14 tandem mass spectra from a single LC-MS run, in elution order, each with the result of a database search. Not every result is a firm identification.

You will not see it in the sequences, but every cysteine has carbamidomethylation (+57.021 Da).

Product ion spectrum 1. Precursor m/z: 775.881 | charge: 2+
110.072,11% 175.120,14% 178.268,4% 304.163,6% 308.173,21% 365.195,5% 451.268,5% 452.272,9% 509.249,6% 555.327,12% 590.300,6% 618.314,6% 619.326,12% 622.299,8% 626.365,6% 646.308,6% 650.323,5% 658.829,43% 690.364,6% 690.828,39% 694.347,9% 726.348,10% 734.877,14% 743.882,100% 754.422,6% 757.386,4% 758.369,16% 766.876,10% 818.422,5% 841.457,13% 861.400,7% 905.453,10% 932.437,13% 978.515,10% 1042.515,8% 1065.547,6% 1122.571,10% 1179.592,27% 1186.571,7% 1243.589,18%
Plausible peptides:
  VAHGGSHSQAPSLM[Oxidation]R | 99%
Modified residues: oxidation on M14 | Calculated mass: 1549.7420 Da | Explained intensity: 88% | Protein: Galactosyltransferase protein (pssJ, Q2K5A4) | Neutral mass: 1549.747 Da
Peak labels:
y1 175.120
y5 619.326
y6 690.364
y7 818.422
y8 905.453
y9 1042.515
y11 1186.571
y12 1243.589
y12^2 622.299
y13^2 690.828
y14^2 726.348
b3 308.173
b4 365.195
b6 509.249
b7 646.308
b9 861.400
b10 932.437
y5-CH4SO 555.327
y6-CH4SO 626.365
y7-CH4SO 754.422
y8-CH4SO 841.457
y9-CH4SO 978.515
y10-CH4SO 1065.547
y11-CH4SO 1122.571
y12-CH4SO 1179.592
y12-CH4SO^2 590.300
y13-CH4SO^2 658.829
y14-CH4SO^2 694.347
a7 618.314
precursor-CH4SO^2 743.882
precursor-H2O^2 766.876
Imm-H 110.072

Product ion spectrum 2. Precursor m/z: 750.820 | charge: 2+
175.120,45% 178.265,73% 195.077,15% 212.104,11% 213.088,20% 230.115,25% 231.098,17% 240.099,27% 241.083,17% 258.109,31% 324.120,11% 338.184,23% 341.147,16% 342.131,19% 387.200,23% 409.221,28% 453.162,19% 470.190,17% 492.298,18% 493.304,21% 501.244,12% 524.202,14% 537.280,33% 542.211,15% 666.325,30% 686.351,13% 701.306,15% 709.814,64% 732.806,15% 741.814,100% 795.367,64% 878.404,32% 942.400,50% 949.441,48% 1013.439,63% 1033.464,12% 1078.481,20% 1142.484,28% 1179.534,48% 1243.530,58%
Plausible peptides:
  QETEAM[Oxidation]EEQAYR | 99%
Modified residues: oxidation on M6 | Calculated mass: 1499.6198 Da | Explained intensity: 72% | Protein: Hypothetical conserved protein (RHE_CH00257, Q2KDK6) | Neutral mass: 1499.625 Da
Peak labels:
y1 175.120
y2 338.184
y3 409.221
y4 537.280
y5 666.325
y6 795.367
y7 942.400
y8 1013.439
y9 1142.484
y10 1243.530
b2 258.109
y7-CH4SO 878.404
y8-CH4SO 949.441
y9-CH4SO 1078.481
y10-CH4SO 1179.534
b2-H2O 240.099
b2-NH3 241.083
b3-H2O 341.147
b3-NH3 342.131
b4-H2O 470.190
b5-NH3 542.211
a2 230.115
precursor-H2O^2 741.814
int(ET-H2O) 213.088
int(ET) 231.098

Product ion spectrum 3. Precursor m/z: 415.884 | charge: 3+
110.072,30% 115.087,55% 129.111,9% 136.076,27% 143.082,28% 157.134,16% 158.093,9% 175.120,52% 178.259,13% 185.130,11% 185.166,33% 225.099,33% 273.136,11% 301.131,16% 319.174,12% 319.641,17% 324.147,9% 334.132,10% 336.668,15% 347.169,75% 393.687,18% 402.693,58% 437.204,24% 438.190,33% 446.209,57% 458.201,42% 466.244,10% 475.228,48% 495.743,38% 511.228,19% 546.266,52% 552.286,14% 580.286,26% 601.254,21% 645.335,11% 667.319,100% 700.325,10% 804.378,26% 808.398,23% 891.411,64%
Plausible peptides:
  AALVSHSNFGSR | 99%
Modified residues: none | Calculated mass: 1244.6262 Da | Explained intensity: 58% | Protein: Malate dehydrogenase (Oxaloacetate decarboxylating) (NADP+) protein (dme, Q2K7Q1) | Neutral mass: 1244.630 Da
Peak labels:
y1 175.120
y3 319.174
y4 466.244
y5 580.286
y6 667.319
y7 804.378
y7^2 402.693
y8 891.411
y8^2 446.209
y9^2 495.743
y10^2 552.286
b2 143.082
y1-NH3 158.093
y7-H2O^2 393.687
y8-H2O^2 437.204
a2 115.087
int(AL-CO) 157.134
int(AL) 185.130
int(SH) 225.099
Imm-H 110.072
Probably mixed in: NWHYVAQGDR (3+, m/z 415.87): b2 301.131, y3 347.169, b3 438.190, y4 475.228, y5 546.266, b4 601.254, y6 645.335, b5 700.325, y7 808.398

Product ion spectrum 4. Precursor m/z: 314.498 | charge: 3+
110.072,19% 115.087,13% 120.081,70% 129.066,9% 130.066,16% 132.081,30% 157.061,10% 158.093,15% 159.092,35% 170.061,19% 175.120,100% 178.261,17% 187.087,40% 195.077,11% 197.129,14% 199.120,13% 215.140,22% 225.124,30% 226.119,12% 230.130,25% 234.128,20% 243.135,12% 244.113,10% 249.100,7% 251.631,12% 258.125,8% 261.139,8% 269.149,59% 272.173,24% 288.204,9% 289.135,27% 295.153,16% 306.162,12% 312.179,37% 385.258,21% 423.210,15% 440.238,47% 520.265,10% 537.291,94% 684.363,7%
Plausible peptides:
  AWFPQHR | 99%
Modified residues: none | Calculated mass: 940.4668 Da | Explained intensity: 58% | Protein: Hydrolase protein (RHE_PE00052, Q2K046) | Neutral mass: 940.472 Da
Peak labels:
y1 175.120
y2 312.179
y3 440.238
y4 537.291
y4^2 269.149
y5 684.363
b2 258.125
y1-NH3 158.093
y2-NH3 295.153
y3-NH3 423.210
y4-NH3 520.265
a2 230.130
int(PQ) 226.119
Imm-H 110.072
Imm-F 120.081
Imm-W 159.092

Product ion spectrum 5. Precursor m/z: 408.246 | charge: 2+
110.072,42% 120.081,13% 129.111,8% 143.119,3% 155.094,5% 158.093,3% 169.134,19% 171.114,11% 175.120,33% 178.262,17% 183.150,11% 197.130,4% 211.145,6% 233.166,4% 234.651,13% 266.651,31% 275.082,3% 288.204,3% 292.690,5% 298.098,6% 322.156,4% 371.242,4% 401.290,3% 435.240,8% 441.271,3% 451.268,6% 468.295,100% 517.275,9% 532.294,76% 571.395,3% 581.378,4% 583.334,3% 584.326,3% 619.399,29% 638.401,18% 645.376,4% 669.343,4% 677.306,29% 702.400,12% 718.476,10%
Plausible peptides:
  LGIPLM[Oxidation]R | 99%
Modified residues: oxidation on M6 | Calculated mass: 814.4735 Da | Explained intensity: 57% | Protein: Nitrogenase iron-molybdenum cofactor biosynthesis protein NifN (RHE_PD00198, Q8KL97) | Neutral mass: 814.477 Da
Peak labels:
y1 175.120
y2 322.156
y3 435.240
y4 532.294
y4^2 266.651
y5 645.376
y6 702.400
b2 171.114
y1-NH3 158.093
y3-CH4SO 371.242
y4-CH4SO 468.295
y4-CH4SO^2 234.651
y5-CH4SO 581.378
y6-CH4SO 638.401
a2 143.119

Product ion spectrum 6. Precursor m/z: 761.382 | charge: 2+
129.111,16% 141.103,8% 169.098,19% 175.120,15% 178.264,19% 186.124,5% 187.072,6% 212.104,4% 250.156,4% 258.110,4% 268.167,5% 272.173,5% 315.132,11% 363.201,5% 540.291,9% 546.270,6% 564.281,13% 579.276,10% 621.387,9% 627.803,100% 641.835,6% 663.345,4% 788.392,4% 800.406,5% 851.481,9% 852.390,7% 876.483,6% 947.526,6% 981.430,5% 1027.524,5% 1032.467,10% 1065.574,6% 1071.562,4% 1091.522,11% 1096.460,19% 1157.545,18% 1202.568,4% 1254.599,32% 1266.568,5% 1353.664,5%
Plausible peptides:
  APVPPEMHVPERY | 99%
Modified residues: none | Calculated mass: 1520.7446 Da | Explained intensity: 52% | Protein: ADP/GDP-polyphosphate phosphotransferase (RHE_PC00203, Q2K1P7) | Neutral mass: 1520.749 Da
Peak labels:
y4 564.281
y5 663.345
y6 800.406
y9 1157.545
y9^2 579.276
y10 1254.599
y10^2 627.803
y11 1353.664
b2 169.098
b3 268.167
y4-H2O 546.270
b3-H2O 250.156
a2 141.103
Probably mixed in: DAAGIDEGM[Oxidation]DGISTR (2+, m/z 762.34): y1 175.120, b2 187.072, b3 258.110, b4 315.132, y3 363.201, y8 852.390, y9 981.430, y10 1096.460, y12 1266.568

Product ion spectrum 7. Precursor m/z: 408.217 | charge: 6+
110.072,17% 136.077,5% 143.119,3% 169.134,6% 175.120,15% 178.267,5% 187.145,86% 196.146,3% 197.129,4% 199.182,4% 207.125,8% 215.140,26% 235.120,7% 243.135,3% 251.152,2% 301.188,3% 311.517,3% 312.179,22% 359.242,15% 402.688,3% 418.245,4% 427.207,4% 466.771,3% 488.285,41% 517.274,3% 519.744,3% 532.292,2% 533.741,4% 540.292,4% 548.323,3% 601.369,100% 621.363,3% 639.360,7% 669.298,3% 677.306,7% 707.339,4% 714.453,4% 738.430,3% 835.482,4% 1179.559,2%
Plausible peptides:
  VGPDRENYPHLPHPPVVLDHR | 90%
Modified residues: none | Calculated mass: 2443.2509 Da | Explained intensity: 21% | Protein: Beta-D-galactosidase protein (lacZ2, Q2K3X6) | Neutral mass: 2443.258 Da
Peak labels:
y1 175.120
y2 312.179
y3 427.207
y4 540.292
y5 639.360
y6 738.430
y7 835.482
y7^2 418.245
y8^2 466.771
y8^3 311.517
int(PPVVLD) 621.363
Imm-H 110.072
Imm-Y 136.077

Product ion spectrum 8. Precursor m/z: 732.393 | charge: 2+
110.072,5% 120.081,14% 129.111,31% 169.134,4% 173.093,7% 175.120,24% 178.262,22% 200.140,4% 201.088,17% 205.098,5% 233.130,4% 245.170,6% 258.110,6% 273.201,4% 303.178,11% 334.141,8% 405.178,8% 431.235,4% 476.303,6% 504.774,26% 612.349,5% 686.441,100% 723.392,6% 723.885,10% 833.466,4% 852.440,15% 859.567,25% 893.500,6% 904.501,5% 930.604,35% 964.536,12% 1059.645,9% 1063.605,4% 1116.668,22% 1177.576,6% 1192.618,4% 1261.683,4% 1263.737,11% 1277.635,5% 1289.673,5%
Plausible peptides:
  LGVADRPGFGFTAR | 60%
Neutral mass: 1462.771 Da
Peak labels:
y1 175.120
y8 852.440
y9^2 504.774
b6 612.349
b13 1289.673
y11-NH3 1177.576
precursor-H2O^2 723.392
precursor-NH3^2 723.885
Imm-F 120.081

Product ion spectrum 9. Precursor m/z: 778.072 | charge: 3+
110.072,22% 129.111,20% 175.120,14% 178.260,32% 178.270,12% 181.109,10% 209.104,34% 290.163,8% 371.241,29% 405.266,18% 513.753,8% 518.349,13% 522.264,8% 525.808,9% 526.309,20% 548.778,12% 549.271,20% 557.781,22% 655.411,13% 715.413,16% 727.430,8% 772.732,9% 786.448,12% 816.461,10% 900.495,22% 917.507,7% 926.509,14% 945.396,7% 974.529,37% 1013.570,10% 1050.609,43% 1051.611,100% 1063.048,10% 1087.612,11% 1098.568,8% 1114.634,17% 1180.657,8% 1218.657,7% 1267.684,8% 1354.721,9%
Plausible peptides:
  QIWAHAGHAAAMIGTTGVVSPTR | 90%
Modified residues: none | Calculated mass: 2331.1906 Da | Explained intensity: 28% | Protein: UDP-N-acetylmuramoyl-L-alanyl-D-glutamate--2,6-diaminopimelate ligase (murE, Q2K6B6) | Neutral mass: 2331.194 Da
Peak labels:
y1 175.120
y7 715.413
y8 816.461
y9 917.507
y10 974.529
y11 1087.612
y12 1218.657
b10^2 522.264
b11^2 557.781
b10-NH3^2 513.753
b11-H2O^2 548.778
b11-NH3^2 549.271
Imm-H 110.072

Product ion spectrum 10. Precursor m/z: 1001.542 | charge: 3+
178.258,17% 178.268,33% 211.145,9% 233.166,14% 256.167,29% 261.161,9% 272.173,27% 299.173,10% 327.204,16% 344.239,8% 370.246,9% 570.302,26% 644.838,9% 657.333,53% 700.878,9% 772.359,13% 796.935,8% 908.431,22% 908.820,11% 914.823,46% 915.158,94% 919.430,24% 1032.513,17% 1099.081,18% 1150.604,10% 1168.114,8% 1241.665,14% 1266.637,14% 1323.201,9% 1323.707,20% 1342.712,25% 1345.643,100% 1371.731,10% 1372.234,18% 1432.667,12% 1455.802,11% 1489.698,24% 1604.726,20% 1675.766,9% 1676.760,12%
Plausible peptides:
  FLPPITHPDAAHLHLTGTGLTHLGSAATR | 90%
Modified residues: none | Calculated mass: 3001.5886 Da | Explained intensity: 35% | Protein: GguC protein (gguC, Q2K5F8) | Neutral mass: 3001.604 Da
Peak labels:
y13 1241.665
y14 1342.712
y15 1455.802
y16^2 796.935
y22^2 1099.081
y26^2 1323.201
y27^2 1371.731
y27^3 914.823
b2 261.161
a2 233.166
y27^3 iso1 915.158
y26^2 iso1 1323.707
y27^2 iso1 1372.234

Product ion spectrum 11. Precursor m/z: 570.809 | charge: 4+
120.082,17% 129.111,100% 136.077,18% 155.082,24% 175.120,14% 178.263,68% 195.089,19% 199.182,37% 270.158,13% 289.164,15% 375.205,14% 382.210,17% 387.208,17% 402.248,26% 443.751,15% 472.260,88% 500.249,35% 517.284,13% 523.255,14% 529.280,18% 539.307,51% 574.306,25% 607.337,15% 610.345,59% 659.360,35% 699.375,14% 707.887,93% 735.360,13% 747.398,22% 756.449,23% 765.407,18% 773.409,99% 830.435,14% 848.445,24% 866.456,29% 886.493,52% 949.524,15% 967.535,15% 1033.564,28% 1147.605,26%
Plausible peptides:
  LLGHWGTTPGLNFLYAHLNR | 50%
  LLGHWGTTPGLNFIYAHLNR | 50%
Neutral mass: 2279.207 Da
Peak labels for the first candidate:
y1 175.120
y2 289.164
y3 402.248
y4 539.307
y4^2 270.158
y5 610.345
y6 773.409
y6^2 387.208
y7 886.493
y7^2 443.751
y8 1033.564
y8^2 517.284
y9 1147.605
y9^2 574.306
y11^2 659.360
y12^2 707.887
y12^3 472.260
b5 607.337
b7 765.407
b8 866.456
y12-NH3^2 699.375
b7-H2O 747.398
b8-H2O 848.445
a2 199.182
int(PG) 155.082
int(GH) 195.089
int(LNF) 375.205
int(PGLN) 382.210
int(PGLNF) 529.280
Imm-F 120.082
Imm-Y 136.077

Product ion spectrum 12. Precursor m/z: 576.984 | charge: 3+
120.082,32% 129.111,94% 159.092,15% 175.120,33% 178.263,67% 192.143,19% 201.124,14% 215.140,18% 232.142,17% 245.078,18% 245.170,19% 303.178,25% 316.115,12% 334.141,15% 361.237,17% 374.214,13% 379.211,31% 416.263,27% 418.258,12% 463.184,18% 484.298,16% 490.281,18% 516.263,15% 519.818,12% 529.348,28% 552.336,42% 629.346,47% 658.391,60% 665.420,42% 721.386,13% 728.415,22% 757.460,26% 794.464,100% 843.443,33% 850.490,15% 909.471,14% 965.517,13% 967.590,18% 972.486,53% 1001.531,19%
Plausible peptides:
  RLDMLVDEVELIQR | 99%
Modified residues: none | Calculated mass: 1727.9240 Da | Explained intensity: 36% | Protein: Dihydroxy-acid dehydratase protein (ilvDc, Q2K192) | Neutral mass: 1727.930 Da
Peak labels:
y1 175.120
y2 303.178
y3 416.263
y4 529.348
y5 658.391
y6 757.460
y8 1001.531
b4 516.263
b5 629.346
b6 728.415
b7 843.443
b8 972.486
int(DE) 245.078

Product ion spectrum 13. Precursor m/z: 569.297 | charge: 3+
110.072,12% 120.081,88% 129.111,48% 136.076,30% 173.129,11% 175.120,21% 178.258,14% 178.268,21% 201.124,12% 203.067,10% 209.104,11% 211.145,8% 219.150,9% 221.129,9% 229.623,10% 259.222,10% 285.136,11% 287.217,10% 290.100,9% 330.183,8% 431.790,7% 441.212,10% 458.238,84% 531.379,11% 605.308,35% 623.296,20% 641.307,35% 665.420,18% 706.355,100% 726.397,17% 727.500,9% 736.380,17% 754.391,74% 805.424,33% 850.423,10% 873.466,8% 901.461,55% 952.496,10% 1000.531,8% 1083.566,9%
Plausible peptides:
  HFEIGGLFVTFPGER | 99%
Modified residues: none | Calculated mass: 1704.8624 Da | Explained intensity: 73% | Protein: Hypothetical conserved protein (RHE_PD00247, Q8KLD5) | Neutral mass: 1704.869 Da
Peak labels:
y1 175.120
y4 458.238
y4^2 229.623
y5 605.308
y6 706.355
y7 805.424
y8 952.496
b2 285.136
b6 641.307
b7 754.391
b8 901.461
b9 1000.531
y4-NH3 441.212
b6-H2O 623.296
b7-H2O 736.380
b10-H2O 1083.566
a7 726.397
a8 873.466
int(VT-CO) 173.129
int(VT) 201.124
Imm-H 110.072
Imm-F 120.081

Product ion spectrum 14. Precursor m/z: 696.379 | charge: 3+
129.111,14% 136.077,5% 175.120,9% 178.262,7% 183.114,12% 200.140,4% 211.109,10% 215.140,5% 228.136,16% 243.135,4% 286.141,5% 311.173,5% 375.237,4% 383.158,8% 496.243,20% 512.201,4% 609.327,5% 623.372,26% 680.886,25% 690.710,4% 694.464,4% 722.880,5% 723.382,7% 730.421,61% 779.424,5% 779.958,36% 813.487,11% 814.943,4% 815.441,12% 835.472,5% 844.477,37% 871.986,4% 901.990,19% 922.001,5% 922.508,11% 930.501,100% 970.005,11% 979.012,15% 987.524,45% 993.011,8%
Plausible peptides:
  LNGDEVVDYLRPVLETVR | 99%
Modified residues: none | Calculated mass: 2086.1059 Da | Explained intensity: 76% | Protein: Uroporphyrinogen decarboxylase (hemE, Q2K2R7) | Neutral mass: 2086.115 Da
Peak labels:
y1 175.120
y3 375.237
y7 813.487
y10^2 623.372
y11^2 680.886
y12^2 730.421
y13^2 779.958
y14^2 844.477
y15^2 901.990
y16^2 930.501
y17^2 987.524
b2 228.136
y14-H2O^2 835.472
y17-NH3^2 979.012
b2-NH3 211.109
b4-NH3 383.158
b5-NH3 512.201
a2 200.140
precursor-NH3^3 690.710
int(LE-CO) 215.140
int(LE) 243.135
Imm-Y 136.077

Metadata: Sample origin: Rhizobium etli CFN 42. Sample details: strain: CFN42; material: bacteroids from root nodules; setting: symbiosis with Phaseolus vulgaris; time: 18 days post-inoculation. The peptides result from digestion with trypsin. MS instrument: LTQ | fragmentation: HCD.